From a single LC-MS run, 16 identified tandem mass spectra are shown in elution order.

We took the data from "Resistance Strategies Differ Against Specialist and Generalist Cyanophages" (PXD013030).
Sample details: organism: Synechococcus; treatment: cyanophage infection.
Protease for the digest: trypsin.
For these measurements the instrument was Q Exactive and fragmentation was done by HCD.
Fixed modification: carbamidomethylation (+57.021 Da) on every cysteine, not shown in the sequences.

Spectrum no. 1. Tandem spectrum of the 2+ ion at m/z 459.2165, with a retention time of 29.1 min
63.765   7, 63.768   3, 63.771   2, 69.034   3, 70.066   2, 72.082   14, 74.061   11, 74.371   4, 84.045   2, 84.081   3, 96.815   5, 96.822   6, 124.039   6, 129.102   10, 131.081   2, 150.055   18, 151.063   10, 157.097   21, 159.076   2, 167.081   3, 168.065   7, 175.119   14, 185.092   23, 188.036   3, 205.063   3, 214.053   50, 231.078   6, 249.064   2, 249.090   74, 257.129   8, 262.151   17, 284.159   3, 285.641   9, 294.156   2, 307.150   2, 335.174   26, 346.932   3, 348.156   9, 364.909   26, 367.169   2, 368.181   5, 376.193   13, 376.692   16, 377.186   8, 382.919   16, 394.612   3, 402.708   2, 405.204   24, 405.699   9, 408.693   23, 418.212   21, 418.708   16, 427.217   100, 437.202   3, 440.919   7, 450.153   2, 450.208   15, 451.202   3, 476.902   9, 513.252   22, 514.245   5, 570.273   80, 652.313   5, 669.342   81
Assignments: 175.12 y1+ +R | 262.15 y2+ +S | 376.19 y3+ +N | 513.25 y4+ +H | 257.13 y4++ | 570.27 y5+ +G | 285.64 y5++ | 669.34 y6+ +V | 335.17 y6++ | 408.69 y7++ +M(+15.99) | 249.09 b2+ +TM(+15.99) | 348.16 b3+ +V | 652.31 y6-NH3+ | 376.69 y7-CH4SO++ | 185.09 b2-CH4SO+ | 231.08 b2-H2O+ | 284.16 b3-CH4SO+ | 74.06 a1+ | 427.22 parent-CH4SO++ | 450.21 parent-H2O++ | 129.10 internal VG-CO | 157.10 internal VG | 294.16 internal VGH | 72.08 immonium V
Assignment: TM(+15.99)VGHNSR
Reliability: 99%
Monoisotopic mass: 916.4185 Da

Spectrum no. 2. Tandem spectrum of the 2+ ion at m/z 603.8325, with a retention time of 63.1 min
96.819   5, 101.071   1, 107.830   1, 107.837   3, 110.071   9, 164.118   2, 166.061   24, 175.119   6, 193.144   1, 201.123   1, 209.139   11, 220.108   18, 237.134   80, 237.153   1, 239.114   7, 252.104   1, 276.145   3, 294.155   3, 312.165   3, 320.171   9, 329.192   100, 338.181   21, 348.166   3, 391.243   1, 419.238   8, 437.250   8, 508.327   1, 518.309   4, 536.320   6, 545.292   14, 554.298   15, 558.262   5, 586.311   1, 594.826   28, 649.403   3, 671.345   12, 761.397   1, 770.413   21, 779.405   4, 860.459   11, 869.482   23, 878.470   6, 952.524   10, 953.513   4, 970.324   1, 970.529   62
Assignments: 175.12 y1+ +R | 329.19 y3+ +PG | 558.26 y5+ +ND | 671.35 y6+ +I | 770.41 y7+ +V | 869.48 y8+ +V | 970.53 y9+ +T | 554.30 y10++ +H | 237.13 b2+ +VH | 338.18 b3+ +T | 437.25 b4+ +V | 536.32 b5+ +V | 649.40 b6+ +I | 878.47 b8+ +ND | 312.17 y3-NH3+ | 952.52 y9-H2O+ | 545.29 y10-H2O++ | 320.17 b3-H2O+ | 419.24 b4-H2O+ | 518.31 b5-H2O+ | 860.46 b8-H2O+ | 209.14 a2+ | 508.33 a5+ | 594.83 parent-H2O++ | 201.12 internal TV | 239.11 internal HT | 110.07 immonium H
Assignment: VHTVVINDPGR
Reliability: 99%
Monoisotopic mass: 1205.6517 Da

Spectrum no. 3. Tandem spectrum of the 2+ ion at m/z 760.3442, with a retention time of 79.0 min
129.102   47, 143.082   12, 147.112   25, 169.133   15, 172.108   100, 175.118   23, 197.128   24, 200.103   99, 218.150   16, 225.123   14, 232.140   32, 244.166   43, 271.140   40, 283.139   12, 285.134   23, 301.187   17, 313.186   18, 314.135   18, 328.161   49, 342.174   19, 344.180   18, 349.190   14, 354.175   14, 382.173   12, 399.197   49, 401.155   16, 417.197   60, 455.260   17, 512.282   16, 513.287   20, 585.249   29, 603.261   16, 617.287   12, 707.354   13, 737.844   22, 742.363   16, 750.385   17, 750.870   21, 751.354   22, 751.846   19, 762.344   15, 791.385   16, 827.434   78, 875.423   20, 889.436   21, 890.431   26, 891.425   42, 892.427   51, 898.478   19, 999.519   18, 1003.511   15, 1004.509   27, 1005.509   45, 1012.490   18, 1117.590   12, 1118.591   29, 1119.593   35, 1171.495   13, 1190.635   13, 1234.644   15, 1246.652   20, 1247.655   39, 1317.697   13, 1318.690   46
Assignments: 147.11 y1+ +K | 218.15 y2+ +A | 349.19 y3+ +M | 762.34 y7+ | 875.42 y8+ +L | 1012.49 y9+ +H | 1171.50 b11+ | 129.10 y1-H2O+
Assignment: TGGEYHLNSPDMAK
Reliability: 90%
Monoisotopic mass: 1518.6773 Da

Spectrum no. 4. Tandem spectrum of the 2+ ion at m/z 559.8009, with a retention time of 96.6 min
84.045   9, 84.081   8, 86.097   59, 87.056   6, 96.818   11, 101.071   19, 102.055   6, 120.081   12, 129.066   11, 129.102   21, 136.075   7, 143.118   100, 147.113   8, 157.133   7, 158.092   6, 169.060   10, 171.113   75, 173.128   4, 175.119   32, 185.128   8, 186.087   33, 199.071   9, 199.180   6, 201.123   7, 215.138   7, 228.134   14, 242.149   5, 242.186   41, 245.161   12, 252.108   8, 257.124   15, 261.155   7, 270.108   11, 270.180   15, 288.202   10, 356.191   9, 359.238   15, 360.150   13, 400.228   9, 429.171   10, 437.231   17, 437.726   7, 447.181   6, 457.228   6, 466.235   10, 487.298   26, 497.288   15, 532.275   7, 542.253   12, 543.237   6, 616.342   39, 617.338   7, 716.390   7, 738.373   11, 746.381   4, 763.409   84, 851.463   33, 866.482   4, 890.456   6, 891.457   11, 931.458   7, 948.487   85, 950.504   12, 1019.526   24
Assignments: 175.12 y1+ +R | 288.20 y2+ +L | 359.24 y3+ +A | 487.30 y4+ +Q | 616.34 y5+ +E | 763.41 y6+ +F | 948.49 y8+ +GQ | 1019.53 y9+ +A | 171.11 b2+ +VA | 228.13 b3+ +G | 356.19 b4+ +Q | 158.09 y1-NH3+ | 746.38 y6-NH3+ | 437.23 y7-H2O++ | 437.73 y7-NH3++ | 931.46 y8-NH3+ | 466.24 y8-NH3++ | 143.12 a2+ | 129.07 internal AG | 157.13 internal AL-CO | 185.13 internal AL | 186.09 internal GQ | 257.12 internal AGQ | 84.05 immonium E-H2O | 86.10 immonium L/I | 101.07 immonium Q | 102.06 immonium E | 120.08 immonium F
Assignment: VAGQFEQALR
Reliability: 99%
Monoisotopic mass: 1117.5880 Da

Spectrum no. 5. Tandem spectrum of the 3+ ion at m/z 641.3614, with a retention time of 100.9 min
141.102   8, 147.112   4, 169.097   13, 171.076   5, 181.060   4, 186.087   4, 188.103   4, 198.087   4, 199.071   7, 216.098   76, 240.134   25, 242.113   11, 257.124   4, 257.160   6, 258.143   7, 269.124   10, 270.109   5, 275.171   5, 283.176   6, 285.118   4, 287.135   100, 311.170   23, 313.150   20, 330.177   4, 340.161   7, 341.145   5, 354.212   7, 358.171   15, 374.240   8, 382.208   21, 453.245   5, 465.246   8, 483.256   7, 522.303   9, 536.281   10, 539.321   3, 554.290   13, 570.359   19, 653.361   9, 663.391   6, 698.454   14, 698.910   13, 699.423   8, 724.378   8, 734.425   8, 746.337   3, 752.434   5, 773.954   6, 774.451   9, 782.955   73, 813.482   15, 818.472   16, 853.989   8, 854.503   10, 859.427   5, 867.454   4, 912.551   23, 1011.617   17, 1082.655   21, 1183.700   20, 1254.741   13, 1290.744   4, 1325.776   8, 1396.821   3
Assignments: 147.11 y1+ +K | 275.17 y2+ +Q | 374.24 y3+ +V | 570.36 y5+ +PV | 698.45 y6+ +K | 813.48 y7+ +D | 912.55 y8+ +V | 1011.62 y9+ +V | 1082.66 y10+ +A | 1183.70 y11+ +T | 1254.74 y12+ +A | 1325.78 y13+ +A | 663.39 y13++ | 1396.82 y14+ +A | 698.91 y14++ | 734.43 y15++ +A | 782.96 y16++ +P | 818.47 y17++ +A | 853.99 y18++ +A | 216.10 b2+ +TN | 287.14 b3+ +A | 358.17 b4+ +A | 257.16 y2-H2O+ | 258.14 y2-NH3+ | 773.95 y16-H2O++ | 198.09 b2-H2O+ | 199.07 b2-NH3+ | 269.12 b3-H2O+ | 270.11 b3-NH3+ | 340.16 b4-H2O+ | 341.15 b4-NH3+ | 188.10 a2+ | 330.18 a4+ | 141.10 internal AP-CO | 169.10 internal AP | 186.09 internal NA | 240.13 internal AAP | 257.12 internal NAA | 311.17 internal AAPA | 382.21 internal PAAAA | 483.26 internal PAAAAT | 774.45 y16-H2O++ isotope
Assignment: TNAAPAAAATAVVDKPVVQK
Reliability: 99%
Monoisotopic mass: 1921.0633 Da

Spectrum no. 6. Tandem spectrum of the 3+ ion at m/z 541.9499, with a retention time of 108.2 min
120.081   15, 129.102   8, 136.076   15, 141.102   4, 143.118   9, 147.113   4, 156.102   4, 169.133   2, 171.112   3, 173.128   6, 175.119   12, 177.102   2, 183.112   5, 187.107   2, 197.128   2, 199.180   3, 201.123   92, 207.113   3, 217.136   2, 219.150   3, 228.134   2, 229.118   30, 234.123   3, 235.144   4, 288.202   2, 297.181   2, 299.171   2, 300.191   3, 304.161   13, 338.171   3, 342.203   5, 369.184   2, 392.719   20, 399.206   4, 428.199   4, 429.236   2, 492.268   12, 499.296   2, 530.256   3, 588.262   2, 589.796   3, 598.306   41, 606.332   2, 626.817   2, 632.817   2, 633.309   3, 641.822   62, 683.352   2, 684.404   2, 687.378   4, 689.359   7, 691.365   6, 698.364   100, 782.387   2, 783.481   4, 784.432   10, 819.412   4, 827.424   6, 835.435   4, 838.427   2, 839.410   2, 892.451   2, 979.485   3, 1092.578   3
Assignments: 175.12 y1+ +R | 304.16 y2+ +E | 530.26 y4+ +PE | 827.42 y7+ +PLS | 492.27 y8++ +R | 598.31 y10++ +PD | 641.82 y11++ +S | 698.36 y12++ +L | 229.12 b2+ +DI | 342.20 b3+ +L | 429.24 b4+ +S | 589.80 y10-NH3++ | 632.82 y11-H2O++ | 633.31 y11-NH3++ | 689.36 y12-H2O++ | 201.12 a2+
Assignment: DILSPDRPLSPEER
Reliability: 99%
Monoisotopic mass: 1622.8264 Da

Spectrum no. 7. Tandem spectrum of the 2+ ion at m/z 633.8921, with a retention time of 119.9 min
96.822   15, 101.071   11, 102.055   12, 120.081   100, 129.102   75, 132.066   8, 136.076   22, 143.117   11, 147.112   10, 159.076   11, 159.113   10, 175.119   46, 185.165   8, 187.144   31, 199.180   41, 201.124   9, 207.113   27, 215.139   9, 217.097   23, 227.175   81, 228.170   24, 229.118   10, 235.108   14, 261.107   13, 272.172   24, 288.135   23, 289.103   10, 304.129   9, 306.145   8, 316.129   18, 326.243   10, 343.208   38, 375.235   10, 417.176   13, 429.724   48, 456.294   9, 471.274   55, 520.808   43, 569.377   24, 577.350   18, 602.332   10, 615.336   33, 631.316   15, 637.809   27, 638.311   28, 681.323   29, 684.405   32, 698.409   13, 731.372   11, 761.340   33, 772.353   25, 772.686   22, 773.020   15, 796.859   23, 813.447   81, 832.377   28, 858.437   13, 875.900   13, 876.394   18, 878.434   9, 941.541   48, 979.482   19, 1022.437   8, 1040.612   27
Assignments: 175.12 y1+ +R | 343.21 y3+ +PA | 456.29 y4+ +I | 569.38 y5+ +I | 684.41 y6+ +D | 813.45 y7+ +E | 941.54 y8+ +K | 471.27 y8++ | 1040.61 y9+ +V | 520.81 y9++ | 577.35 y10++ +L | 227.18 b2+ +LL | 326.24 b3+ +V | 698.41 b6+ +KED | 199.18 a2+ | 102.06 immonium E
Assignment: LLVKEDIIPAR
Reliability: 99%
Monoisotopic mass: 1265.7707 Da

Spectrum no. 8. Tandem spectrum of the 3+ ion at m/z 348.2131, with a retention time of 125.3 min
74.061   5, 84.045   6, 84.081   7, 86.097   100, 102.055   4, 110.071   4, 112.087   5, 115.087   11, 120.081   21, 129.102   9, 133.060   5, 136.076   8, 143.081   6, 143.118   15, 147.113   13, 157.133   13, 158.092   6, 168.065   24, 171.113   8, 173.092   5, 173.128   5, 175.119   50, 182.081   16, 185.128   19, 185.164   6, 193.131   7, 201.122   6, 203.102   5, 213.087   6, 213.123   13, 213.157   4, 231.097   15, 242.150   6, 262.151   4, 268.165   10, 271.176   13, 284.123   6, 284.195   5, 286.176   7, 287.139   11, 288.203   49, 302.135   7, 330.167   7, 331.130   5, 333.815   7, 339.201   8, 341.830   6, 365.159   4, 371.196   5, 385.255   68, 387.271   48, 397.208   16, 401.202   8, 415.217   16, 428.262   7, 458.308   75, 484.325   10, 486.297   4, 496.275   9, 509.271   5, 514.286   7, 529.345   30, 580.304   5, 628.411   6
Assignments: 175.12 y1+ +R | 288.20 y2+ +L | 387.27 y3+ +V | 458.31 y4+ +A | 529.35 y5+ +A | 628.41 y6+ +V | 185.13 b2+ +LA | 286.18 b3+ +T | 415.22 b4+ +E | 514.29 b5+ +V | 158.09 y1-NH3+ | 271.18 y2-NH3+ | 268.17 b3-H2O+ | 397.21 b4-H2O+ | 496.28 b5-H2O+ | 157.13 a2+ | 115.09 internal AA-CO | 143.08 internal AA | 143.12 internal VA-CO | 171.11 internal VA | 173.09 internal AT | 185.16 internal VL-CO | 203.10 internal TE-CO | 213.09 internal TE-H2O | 213.16 internal VL | 231.10 internal TE | 242.15 internal VAA | 284.12 internal ATE-H2O | 284.20 internal AVL | 302.14 internal ATE | 330.17 internal TEV | 401.20 internal ATEV | 74.06 immonium T | 84.05 immonium E-H2O | 86.10 immonium L/I | 102.06 immonium E | 112.09 immonium R-NH3
Assignment: LATEVAAVLR
Reliability: 99%
Monoisotopic mass: 1041.6182 Da

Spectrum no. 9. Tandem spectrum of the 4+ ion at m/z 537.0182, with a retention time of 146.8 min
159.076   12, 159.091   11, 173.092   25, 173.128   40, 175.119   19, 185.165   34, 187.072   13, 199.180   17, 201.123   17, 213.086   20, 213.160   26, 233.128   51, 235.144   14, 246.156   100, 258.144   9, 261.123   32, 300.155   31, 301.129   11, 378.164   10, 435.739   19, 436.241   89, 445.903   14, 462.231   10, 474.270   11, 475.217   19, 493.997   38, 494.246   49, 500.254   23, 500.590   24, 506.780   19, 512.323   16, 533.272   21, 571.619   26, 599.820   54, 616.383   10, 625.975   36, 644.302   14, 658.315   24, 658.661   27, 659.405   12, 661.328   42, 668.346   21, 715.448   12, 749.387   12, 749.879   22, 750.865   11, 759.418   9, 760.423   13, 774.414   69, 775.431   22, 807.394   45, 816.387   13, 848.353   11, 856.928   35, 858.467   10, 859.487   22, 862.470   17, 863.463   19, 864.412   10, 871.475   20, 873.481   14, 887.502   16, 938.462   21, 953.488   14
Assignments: 175.12 y1+ +R | 246.16 y2+ +A | 474.27 y4+ +LD | 506.78 y9++ | 599.82 y10++ +W | 668.35 y11++ +H | 445.90 y11+++ | 749.88 y12++ +Y | 500.25 y12+++ | 807.39 y13++ +D | 856.93 y14++ +V | 571.62 y14+++ | 938.46 y15++ +Y | 625.98 y15+++ | 494.00 y16++++ +P | 173.09 b2+ +TA | 300.16 internal LDA | 378.16 internal YVD | 475.22 internal PYVD | 159.09 immonium W | 494.25 y16++++ isotope | 500.59 y12+++ isotope
Assignment: TAPYVDYHWVARPDLDAR
Reliability: 99%
Monoisotopic mass: 2144.0439 Da

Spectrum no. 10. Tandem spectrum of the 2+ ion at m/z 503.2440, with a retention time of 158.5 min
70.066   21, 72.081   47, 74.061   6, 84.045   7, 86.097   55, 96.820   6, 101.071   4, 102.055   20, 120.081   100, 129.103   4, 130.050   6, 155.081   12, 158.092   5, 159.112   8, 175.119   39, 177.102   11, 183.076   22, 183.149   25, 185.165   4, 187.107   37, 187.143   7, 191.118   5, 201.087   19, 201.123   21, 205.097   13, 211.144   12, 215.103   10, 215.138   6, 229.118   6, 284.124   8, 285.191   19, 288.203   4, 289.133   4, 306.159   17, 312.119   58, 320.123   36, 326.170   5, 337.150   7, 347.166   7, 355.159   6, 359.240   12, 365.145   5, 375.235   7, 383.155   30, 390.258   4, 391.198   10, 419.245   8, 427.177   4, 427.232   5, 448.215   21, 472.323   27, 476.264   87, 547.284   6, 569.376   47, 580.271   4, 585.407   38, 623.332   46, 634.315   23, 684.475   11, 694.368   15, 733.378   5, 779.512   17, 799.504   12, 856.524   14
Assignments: 175.12 y1+ +R | 306.16 y2+ +M | 419.25 y3+ +L | 476.26 y4+ +G | 623.33 y5+ +F | 694.37 y6+ +A | 183.08 b2+ +(-17.03)-QA | 312.12 b3+ +E | 383.16 b4+ +A | 158.09 y1-NH3+ | 289.13 y2-NH3+ | 365.15 b4-H2O+ | 84.05 a1+ | 155.08 a2+ | 284.12 a3+ | 355.16 a4+ | 177.10 internal FG-CO | 201.09 internal AE | 205.10 internal FG | 86.10 immonium L/I | 101.07 immonium Q | 102.06 immonium E | 120.08 immonium F
Assignment: (-17.03)-QAEAFGLMR
Reliability: 99%
Monoisotopic mass: 1004.4750 Da

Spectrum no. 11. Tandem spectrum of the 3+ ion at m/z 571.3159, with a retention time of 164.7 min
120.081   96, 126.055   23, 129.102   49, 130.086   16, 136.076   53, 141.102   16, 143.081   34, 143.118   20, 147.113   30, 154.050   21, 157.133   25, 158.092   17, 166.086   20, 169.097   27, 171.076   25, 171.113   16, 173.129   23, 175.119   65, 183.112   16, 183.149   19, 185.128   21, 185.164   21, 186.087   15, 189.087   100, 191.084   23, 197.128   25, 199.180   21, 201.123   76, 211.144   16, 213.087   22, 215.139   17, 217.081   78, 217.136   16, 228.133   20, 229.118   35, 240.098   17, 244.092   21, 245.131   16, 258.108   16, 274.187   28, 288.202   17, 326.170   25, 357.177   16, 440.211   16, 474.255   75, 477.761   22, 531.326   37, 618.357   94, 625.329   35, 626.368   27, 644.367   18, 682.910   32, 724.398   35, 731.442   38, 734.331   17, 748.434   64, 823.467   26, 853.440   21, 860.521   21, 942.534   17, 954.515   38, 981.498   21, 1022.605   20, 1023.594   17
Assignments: 175.12 y1+ +R | 288.20 y2+ +L | 531.33 y5+ +SGV | 618.36 y6+ +S | 731.44 y7+ +L | 211.14 b2+ +LP | 625.33 b7+ | 724.40 b8+ +V | 853.44 b9+ +E | 981.50 b10+ +Q | 158.09 y1-NH3+ | 183.15 a2+ | 357.18 internal VEQ
Assignment: LPQGSAAVEQLSSGVLR
Reliability: 99%
Monoisotopic mass: 1710.9264 Da

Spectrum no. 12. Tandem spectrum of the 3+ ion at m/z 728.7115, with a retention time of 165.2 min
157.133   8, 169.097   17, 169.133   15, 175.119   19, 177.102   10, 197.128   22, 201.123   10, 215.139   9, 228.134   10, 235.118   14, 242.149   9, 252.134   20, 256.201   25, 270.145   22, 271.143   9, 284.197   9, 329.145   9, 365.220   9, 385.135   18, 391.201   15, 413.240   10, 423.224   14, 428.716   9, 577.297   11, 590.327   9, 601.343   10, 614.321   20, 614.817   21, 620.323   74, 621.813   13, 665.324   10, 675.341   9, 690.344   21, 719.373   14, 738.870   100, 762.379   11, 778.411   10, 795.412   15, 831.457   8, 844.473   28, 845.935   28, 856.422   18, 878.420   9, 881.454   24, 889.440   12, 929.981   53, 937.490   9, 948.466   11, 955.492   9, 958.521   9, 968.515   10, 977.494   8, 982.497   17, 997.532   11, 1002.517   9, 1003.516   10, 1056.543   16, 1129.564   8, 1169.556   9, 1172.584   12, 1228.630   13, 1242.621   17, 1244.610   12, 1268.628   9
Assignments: 175.12 y1+ +R | 590.33 y5+ | 719.37 y6+ +E | 856.42 y7+ +H | 428.72 y7++ | 955.49 y8+ +V | 1056.54 y9+ +T | 1242.62 y10+ +W | 621.81 y10++ | 690.34 y11++ +H | 738.87 y12++ +P | 795.41 y13++ +L | 845.94 y14++ +T | 881.45 y15++ +A | 929.98 y16++ +P | 620.32 y16+++ | 423.22 b4+ | 937.49 y8-H2O+ | 577.30 b6-H2O+ | 252.13 internal PAT-H2O | 270.15 internal PAT
Assignment: (-17.03)-QTLPATLPHWTVHEQSISR
Reliability: 99%
Monoisotopic mass: 2183.1124 Da

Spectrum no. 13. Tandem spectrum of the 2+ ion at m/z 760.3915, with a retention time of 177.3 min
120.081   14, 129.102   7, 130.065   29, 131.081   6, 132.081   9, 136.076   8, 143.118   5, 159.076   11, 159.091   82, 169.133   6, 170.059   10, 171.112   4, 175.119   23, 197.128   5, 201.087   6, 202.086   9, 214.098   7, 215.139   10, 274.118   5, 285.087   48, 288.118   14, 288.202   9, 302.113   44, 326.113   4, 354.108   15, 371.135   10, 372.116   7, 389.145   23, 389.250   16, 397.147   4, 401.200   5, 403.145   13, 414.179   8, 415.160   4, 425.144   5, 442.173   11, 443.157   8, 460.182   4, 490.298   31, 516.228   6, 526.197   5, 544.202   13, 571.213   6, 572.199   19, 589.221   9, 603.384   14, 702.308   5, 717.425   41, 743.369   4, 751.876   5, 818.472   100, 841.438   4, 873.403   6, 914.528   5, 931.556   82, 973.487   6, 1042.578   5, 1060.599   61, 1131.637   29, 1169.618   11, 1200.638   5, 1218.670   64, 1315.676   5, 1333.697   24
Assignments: 175.12 y1+ +R | 288.20 y2+ +I | 389.25 y3+ +T | 490.30 y4+ +T | 603.38 y5+ +L | 717.43 y6+ +N | 818.47 y7+ +T | 931.56 y8+ +L | 1060.60 y9+ +E | 1131.64 y10+ +A | 1218.67 y11+ +S | 1333.70 y12+ +D | 302.11 b2+ +WD | 389.15 b3+ +S | 460.18 b4+ +A | 589.22 b5+ +E | 702.31 b6+ +L | 914.53 y8-NH3+ | 1315.68 y12-H2O+ | 371.14 b3-H2O+ | 442.17 b4-H2O+ | 571.21 b5-H2O+ | 274.12 a2+ | 751.88 parent-NH3++ | 131.08 internal SA-CO | 159.08 internal SA | 197.13 internal LT-H2O | 201.09 internal AE | 215.14 internal LT | 288.12 internal SAE | 401.20 internal SAEL | 403.15 internal DSAE | 159.09 immonium W
Assignment: WDSAELTNLTTIR
Reliability: 99%
Monoisotopic mass: 1518.7678 Da

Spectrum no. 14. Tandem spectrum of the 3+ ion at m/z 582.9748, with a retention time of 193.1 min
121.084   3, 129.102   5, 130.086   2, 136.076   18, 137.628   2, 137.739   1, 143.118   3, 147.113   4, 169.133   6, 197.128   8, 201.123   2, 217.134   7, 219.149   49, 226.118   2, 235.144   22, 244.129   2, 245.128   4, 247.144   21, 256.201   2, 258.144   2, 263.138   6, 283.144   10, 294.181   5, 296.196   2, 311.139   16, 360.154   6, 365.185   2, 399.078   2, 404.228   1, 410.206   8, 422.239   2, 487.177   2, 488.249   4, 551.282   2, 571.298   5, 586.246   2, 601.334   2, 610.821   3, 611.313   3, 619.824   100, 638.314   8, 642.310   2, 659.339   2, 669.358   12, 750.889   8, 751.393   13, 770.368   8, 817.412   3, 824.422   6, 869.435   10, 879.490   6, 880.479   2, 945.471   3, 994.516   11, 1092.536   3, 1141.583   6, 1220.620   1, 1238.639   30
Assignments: 147.11 y1+ +K | 294.18 y2+ +F | 422.24 y3+ +Q | 551.28 y4+ +E | 638.31 y5+ +S | 751.39 y6+ +L | 879.49 y7+ +K | 994.52 y8+ +D | 1141.58 y9+ +F | 571.30 y9++ | 1238.64 y10+ +P | 619.82 y10++ | 669.36 y11++ +V | 750.89 y12++ +Y | 824.42 y13++ +F | 247.14 b2+ +VF | 410.21 b3+ +Y | 129.10 y1-H2O+ | 130.09 y1-NH3+ | 404.23 y3-H2O+ | 1220.62 y10-H2O+ | 610.82 y10-H2O++ | 611.31 y10-NH3++ | 219.15 a2+ | 169.13 internal VP-CO | 197.13 internal VP | 201.12 internal LS | 217.13 internal PF-CO | 235.14 internal YV-CO | 244.13 internal DK | 245.13 internal PF | 263.14 internal YV | 283.14 internal FY-CO | 311.14 internal FY | 360.15 internal PFD | 488.25 internal PFDK | 601.33 internal PFDKL | 136.08 immonium Y
Assignment: VFYVPFDKLSEQFK
Reliability: 99%
Monoisotopic mass: 1745.9029 Da

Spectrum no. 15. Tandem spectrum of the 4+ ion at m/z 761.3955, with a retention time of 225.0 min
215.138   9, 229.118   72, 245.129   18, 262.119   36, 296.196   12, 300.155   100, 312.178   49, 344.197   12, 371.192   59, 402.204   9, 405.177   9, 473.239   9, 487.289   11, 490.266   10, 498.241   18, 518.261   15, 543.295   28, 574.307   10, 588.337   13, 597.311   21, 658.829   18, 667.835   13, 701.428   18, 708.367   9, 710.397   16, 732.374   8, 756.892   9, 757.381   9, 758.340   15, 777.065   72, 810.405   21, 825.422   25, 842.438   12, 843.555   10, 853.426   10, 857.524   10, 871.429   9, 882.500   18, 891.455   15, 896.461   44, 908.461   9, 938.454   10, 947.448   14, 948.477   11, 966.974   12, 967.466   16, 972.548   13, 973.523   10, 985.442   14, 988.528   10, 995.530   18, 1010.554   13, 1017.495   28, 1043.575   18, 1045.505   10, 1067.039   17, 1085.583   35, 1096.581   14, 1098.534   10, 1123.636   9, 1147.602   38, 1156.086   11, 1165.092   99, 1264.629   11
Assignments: 312.18 y2+ +HR | 498.24 y4+ +AD | 597.31 y5+ +V | 710.40 y6+ +L | 825.42 y7+ +D | 896.46 y8+ +A | 995.53 y9+ +V | 1096.58 y10+ +T | 966.97 y18++ | 1017.50 y19++ +T | 1067.04 y20++ +V | 1165.09 y22++ +PV | 777.07 y22+++ | 842.44 y24+++ +PV | 891.46 y25+++ +F | 229.12 b2+ +DL | 300.16 b3+ +A | 371.19 b4+ +A | 518.26 b5+ +F | 1156.09 y22-H2O++ | 490.27 a5+ | 756.89 parent-H2O++++ | 215.14 internal LT | 245.13 internal FP | 296.20 internal VPV | 344.20 internal FPV
Assignment: DLAAFPVPVVTGLGHEDDLTVADLVADHR
Reliability: 99%
Monoisotopic mass: 3041.5458 Da

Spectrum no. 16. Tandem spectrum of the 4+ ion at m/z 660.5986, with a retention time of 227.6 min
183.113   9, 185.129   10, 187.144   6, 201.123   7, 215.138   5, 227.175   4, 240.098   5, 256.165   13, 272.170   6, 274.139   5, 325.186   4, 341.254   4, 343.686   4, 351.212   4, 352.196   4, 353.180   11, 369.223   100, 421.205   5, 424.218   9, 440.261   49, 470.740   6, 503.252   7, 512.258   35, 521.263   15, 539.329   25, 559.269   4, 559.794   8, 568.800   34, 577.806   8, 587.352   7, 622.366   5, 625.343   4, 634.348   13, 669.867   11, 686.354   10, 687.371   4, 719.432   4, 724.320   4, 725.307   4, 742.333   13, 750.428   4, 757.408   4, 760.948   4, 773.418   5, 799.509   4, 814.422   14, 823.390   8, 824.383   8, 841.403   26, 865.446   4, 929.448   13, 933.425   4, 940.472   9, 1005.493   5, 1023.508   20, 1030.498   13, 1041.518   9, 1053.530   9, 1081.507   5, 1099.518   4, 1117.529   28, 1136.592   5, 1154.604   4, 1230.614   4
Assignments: 272.17 y2+ +PR | 369.22 y3+ +P | 440.26 y4+ +A | 539.33 y5+ +V | 343.69 y6++ +M(+15.99) | 757.41 y7+ +A | 814.42 y8+ +G | 929.45 y9+ +D | 1030.50 y10+ +T | 1117.53 y11+ +S | 559.27 y11++ | 1230.61 y12+ +I | 742.33 b7+ | 841.40 b8+ +V | 940.47 b9+ +V | 1041.52 b10+ +T | 1154.60 b11+ +I | 351.21 y3-H2O+ | 622.37 y6-CH4SO+ | 750.43 y8-CH4SO+ | 865.45 y9-CH4SO+ | 1053.53 y11-CH4SO+ | 1099.52 y11-H2O+ | 240.10 b2-NH3+ | 352.20 b3-H2O+ | 353.18 b3-NH3+ | 424.22 b4-NH3+ | 724.32 b7-H2O+ | 725.31 b7-NH3+ | 823.39 b8-H2O+ | 824.38 b8-NH3+ | 1023.51 b10-H2O+ | 1136.59 b11-H2O+ | 183.11 internal VT-H2O | 185.13 internal LA | 187.14 internal TI-CO | 201.12 internal VT | 215.14 internal TI | 227.18 internal IL | 256.17 internal GVV
Assignment: QQLAEDGVVTILAAISTDGAM(+15.99)VAPPR
Reliability: 99%
Monoisotopic mass: 2638.3636 Da